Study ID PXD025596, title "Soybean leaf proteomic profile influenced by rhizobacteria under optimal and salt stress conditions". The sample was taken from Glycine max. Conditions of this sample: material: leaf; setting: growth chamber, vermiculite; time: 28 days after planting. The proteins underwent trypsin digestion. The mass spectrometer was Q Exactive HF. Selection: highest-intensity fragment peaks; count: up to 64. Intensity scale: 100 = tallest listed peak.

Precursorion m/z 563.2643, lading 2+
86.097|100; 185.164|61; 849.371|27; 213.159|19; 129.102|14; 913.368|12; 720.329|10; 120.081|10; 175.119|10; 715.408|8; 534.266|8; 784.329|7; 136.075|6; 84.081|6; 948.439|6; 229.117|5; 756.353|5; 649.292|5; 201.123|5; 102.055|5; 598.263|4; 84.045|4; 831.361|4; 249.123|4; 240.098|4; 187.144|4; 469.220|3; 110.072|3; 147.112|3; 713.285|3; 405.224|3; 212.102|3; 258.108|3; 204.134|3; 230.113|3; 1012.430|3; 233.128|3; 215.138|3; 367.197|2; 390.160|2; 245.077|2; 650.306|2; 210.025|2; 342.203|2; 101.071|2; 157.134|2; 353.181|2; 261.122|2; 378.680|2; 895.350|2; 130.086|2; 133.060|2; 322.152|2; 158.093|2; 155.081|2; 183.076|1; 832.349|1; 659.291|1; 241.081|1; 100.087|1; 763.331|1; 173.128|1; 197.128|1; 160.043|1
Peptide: IVEADEFM[+15.9949]R (99%)
Calculated monoisotopic mass: 1124.5172 Da
Error: -2.8 ppm
Explained intensity: 74%
Backbone bonds with an ion: 8 of 8
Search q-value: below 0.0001
Stretches of unproven order: none
Fragment matches:
86.097|100 "imm L/I"; 185.164|61 "a2+"; 849.371|27 "y7-CH4SO+"; 213.159|19 "b2+"; 129.102|14 "unassigned"; 913.368|12 "y7+"; 720.329|10 "y6-CH4SO+"; 120.081|10 "imm F"; 175.119|10 "y1+"; 715.408|8 "unassigned"; 534.266|8 "y4-CH4SO+"; 784.329|7 "y6+"; 136.075|6 "unassigned"; 84.081|6 "unassigned"; 948.439|6 "y8-CH4SO+"; 229.117|5 "int VE"; 756.353|5 "unassigned"; 649.292|5 "y5-CH4SO+"; 201.123|5 "int VE-CO"; 102.055|5 "imm E"; 598.263|4 "y4+"; 84.045|4 "imm E-H2O"; 831.361|4 "unassigned"; 249.123|4 "unassigned"; 240.098|4 "unassigned"; 187.144|4 "unassigned"; 469.220|3 "y3+"; 110.072|3 "unassigned"; 147.112|3 "unassigned"; 713.285|3 "y5+"; 405.224|3 "y3-CH4SO+"; 212.102|3 "unassigned"; 258.108|3 "unassigned"; 204.134|3 "unassigned"; 230.113|3 "unassigned"; 1012.430|3 "y8+"; 233.128|3 "unassigned"; 215.138|3 "unassigned"; 367.197|2 "unassigned"; 390.160|2 "unassigned"; 245.077|2 "int DE"; 650.306|2 "unassigned"; 210.025|2 "unassigned"; 342.203|2 "b3+"; 101.071|2 "unassigned"; 157.134|2 "unassigned"; 353.181|2 "unassigned"; 261.122|2 "unassigned"; 378.680|2 "unassigned"; 895.350|2 "y7-H2O+"; 130.086|2 "unassigned"; 133.060|2 "unassigned"; 322.152|2 "y2+"; 158.093|2 "y1-NH3+"; 155.081|2 "unassigned"; 183.076|1 "unassigned"; 832.349|1 "unassigned"; 659.291|1 "unassigned"; 241.081|1 "unassigned"; 100.087|1 "unassigned"; 763.331|1 "unassigned"; 173.128|1 "unassigned"; 197.128|1 "unassigned"; 160.043|1 "unassigned"